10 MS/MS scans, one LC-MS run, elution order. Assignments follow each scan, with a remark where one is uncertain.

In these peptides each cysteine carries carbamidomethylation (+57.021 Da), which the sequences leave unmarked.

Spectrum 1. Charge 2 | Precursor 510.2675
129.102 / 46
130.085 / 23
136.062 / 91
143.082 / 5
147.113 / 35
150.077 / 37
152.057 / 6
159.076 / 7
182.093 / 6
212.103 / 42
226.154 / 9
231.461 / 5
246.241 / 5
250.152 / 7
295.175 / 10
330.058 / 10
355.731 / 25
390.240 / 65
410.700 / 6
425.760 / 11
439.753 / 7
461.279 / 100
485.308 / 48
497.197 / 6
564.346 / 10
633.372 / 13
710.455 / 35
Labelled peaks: none made
Putative peptide: no reliable match

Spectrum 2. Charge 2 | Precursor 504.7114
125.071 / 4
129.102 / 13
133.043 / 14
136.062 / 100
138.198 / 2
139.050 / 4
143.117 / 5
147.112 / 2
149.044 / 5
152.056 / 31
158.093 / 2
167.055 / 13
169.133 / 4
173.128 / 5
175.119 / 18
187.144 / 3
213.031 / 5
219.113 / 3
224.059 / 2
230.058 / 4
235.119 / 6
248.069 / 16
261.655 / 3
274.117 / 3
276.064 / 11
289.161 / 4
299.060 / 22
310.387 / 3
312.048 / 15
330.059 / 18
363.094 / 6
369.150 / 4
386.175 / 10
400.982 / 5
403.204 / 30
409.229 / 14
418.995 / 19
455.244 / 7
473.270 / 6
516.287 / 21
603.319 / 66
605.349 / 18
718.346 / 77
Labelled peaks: none made
Putative peptide: unidentified

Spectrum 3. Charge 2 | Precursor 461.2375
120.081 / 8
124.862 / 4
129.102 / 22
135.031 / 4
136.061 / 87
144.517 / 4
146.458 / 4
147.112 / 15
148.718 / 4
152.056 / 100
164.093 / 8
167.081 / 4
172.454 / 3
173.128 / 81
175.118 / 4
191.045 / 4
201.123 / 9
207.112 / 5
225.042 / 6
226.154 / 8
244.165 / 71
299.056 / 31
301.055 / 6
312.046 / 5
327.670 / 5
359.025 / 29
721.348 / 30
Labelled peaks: none made
Putative peptide: unidentified

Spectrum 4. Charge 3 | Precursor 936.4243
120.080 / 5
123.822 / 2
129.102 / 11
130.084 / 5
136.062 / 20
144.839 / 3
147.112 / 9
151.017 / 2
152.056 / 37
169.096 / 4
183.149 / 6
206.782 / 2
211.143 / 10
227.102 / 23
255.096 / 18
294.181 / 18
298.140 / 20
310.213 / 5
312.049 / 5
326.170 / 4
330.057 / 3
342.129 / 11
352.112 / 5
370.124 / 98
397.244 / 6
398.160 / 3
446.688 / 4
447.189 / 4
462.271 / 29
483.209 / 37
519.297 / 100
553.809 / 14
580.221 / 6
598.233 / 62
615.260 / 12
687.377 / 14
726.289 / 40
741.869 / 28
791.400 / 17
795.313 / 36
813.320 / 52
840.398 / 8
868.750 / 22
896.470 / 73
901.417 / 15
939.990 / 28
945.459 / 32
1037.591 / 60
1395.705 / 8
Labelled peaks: none made
Putative peptide: no peptide assigned

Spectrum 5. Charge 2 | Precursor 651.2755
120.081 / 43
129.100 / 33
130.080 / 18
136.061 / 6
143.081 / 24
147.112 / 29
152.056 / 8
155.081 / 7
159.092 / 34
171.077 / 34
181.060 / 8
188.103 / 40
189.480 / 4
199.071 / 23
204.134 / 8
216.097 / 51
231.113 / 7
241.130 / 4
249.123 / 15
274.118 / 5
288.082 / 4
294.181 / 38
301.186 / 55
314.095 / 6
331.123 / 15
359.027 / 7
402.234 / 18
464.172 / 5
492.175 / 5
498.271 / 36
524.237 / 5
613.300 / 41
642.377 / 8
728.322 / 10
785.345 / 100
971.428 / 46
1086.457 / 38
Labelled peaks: 129.100: y1-H2O, 147.112: y1, 188.103: a2, 199.071: b2-NH3, 204.134: y2, 216.097: b2, 314.095: b3-NH3, 331.123: b3, 971.428: y8, 1086.457: y9
Putative peptide: SQDS[+79.9663]MINIEGK
Match confidence: tentative, 60%

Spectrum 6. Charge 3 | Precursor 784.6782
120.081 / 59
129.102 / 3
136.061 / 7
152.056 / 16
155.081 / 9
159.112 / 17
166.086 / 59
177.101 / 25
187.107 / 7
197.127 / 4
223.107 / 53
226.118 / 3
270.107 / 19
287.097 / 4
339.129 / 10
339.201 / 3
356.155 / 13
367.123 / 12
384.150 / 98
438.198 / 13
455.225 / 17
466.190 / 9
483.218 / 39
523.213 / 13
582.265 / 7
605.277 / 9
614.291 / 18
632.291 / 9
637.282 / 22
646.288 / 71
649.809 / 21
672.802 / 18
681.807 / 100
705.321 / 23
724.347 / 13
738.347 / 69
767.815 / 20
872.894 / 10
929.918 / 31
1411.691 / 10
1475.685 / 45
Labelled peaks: none made
Putative peptide: unknown

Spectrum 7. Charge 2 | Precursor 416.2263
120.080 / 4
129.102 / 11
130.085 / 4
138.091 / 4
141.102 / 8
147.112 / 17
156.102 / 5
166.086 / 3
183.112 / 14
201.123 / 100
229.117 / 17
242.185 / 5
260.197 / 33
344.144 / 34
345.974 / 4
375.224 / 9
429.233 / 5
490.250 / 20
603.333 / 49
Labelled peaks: 129.102: y1-H2O, 130.085: y1-NH3, 147.112: y1, 201.123: a2, 229.117: b2, 242.185: y2-H2O, 260.197: y2, 344.144: internal IDD, 375.224: y3, 490.250: y4, 603.333: y5
Putative peptide: DLIDDLK
Match confidence: tentative, 45%
Close rivals: DLLDDLK (tentative, 45%)
The I/L forms fit the peaks equally well.

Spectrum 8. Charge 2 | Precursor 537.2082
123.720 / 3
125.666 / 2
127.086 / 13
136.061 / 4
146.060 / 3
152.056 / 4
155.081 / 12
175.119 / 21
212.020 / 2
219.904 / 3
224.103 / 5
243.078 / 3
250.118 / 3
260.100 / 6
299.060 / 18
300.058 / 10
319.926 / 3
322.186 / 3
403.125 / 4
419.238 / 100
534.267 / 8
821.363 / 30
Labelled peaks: none made
Putative peptide: no reliable match

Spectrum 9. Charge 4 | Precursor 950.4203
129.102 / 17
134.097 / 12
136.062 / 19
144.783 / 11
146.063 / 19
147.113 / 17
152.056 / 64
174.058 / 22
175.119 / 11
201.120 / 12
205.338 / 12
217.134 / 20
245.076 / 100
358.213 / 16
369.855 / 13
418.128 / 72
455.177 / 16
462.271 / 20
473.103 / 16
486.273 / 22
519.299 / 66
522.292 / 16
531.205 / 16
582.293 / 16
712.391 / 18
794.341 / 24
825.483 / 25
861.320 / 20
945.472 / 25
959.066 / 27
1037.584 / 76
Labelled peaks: none made
Putative peptide: unknown

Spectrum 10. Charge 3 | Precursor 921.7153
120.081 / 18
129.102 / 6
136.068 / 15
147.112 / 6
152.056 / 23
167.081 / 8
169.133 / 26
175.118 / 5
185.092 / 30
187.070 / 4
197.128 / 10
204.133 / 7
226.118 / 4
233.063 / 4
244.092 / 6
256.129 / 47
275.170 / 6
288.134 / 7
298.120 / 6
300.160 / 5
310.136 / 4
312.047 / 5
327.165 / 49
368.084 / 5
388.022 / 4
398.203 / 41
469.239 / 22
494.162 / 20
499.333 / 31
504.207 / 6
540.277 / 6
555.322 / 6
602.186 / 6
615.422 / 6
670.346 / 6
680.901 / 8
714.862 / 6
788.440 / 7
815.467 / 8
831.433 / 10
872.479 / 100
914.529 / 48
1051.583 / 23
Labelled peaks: none made
Putative peptide: not identified

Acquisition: The biological source of the sample is Homo sapiens. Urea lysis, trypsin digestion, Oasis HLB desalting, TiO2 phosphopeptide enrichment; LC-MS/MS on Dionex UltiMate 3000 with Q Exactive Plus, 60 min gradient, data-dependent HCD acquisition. The sample: material: cancer cell line. The proteins had been digested by trypsin. The peptides were measured on Q Exactive Plus.